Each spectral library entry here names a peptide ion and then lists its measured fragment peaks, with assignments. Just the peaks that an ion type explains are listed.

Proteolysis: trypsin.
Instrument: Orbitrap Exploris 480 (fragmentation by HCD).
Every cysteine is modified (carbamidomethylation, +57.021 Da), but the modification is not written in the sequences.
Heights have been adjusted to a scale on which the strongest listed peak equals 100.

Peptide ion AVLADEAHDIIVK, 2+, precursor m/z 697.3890
MZ=110.071 abundance=10 annotation=imm. H / MZ=129.102 abundance=35 annotation=y1-H2O
MZ=130.086 abundance=23 annotation=y1-NH3 / MZ=143.118 abundance=90 annotation=a2
MZ=147.113 abundance=66 annotation=y1 / MZ=171.113 abundance=100 annotation=b2
MZ=185.128 abundance=9 annotation=int LA / MZ=246.181 abundance=35 annotation=y2
MZ=284.196 abundance=55 annotation=b3 / MZ=300.155 abundance=14 annotation=int LAD
MZ=359.263 abundance=10 annotation=y3 / MZ=472.346 abundance=14 annotation=y4
MZ=520.278 abundance=11 annotation=y9^2 / MZ=555.791 abundance=30 annotation=y10^2
MZ=587.376 abundance=12 annotation=y5 / MZ=612.335 abundance=60 annotation=y11^2
MZ=724.438 abundance=28 annotation=y6 / MZ=795.477 abundance=27 annotation=y7
MZ=922.428 abundance=20 annotation=b9 / MZ=924.514 abundance=27 annotation=y8
MZ=1035.508 abundance=31 annotation=b10 / MZ=1039.541 abundance=70 annotation=y9
MZ=1110.577 abundance=85 annotation=y10 / MZ=1148.591 abundance=36 annotation=b11
MZ=1223.664 abundance=52 annotation=y11 / MZ=1247.673 abundance=19 annotation=b12
Estimated confidence: 99%

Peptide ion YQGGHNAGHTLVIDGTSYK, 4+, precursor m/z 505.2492
MZ=110.071 abundance=10 annotation=imm. H / MZ=129.102 abundance=12 annotation=y1-H2O
MZ=136.076 abundance=100 annotation=imm. Y / MZ=147.113 abundance=11 annotation=y1
MZ=215.139 abundance=10 annotation=int TL / MZ=275.102 abundance=5 annotation=b2-NH3
MZ=292.129 abundance=11 annotation=b2 / MZ=310.178 abundance=6 annotation=y2
MZ=397.209 abundance=8 annotation=y3 / MZ=461.701 abundance=8 annotation=b9^2
MZ=503.216 abundance=9 annotation=b10-H2O^2 / MZ=512.223 abundance=16 annotation=b10^2
MZ=555.276 abundance=21 annotation=y5 / MZ=568.765 abundance=9 annotation=b11^2
MZ=618.302 abundance=6 annotation=b12^2 / MZ=637.322 abundance=12 annotation=y12-NH3^2
MZ=670.304 abundance=39 annotation=y6 / MZ=783.388 abundance=30 annotation=y7
MZ=882.456 abundance=20 annotation=y8
Estimated confidence: 99%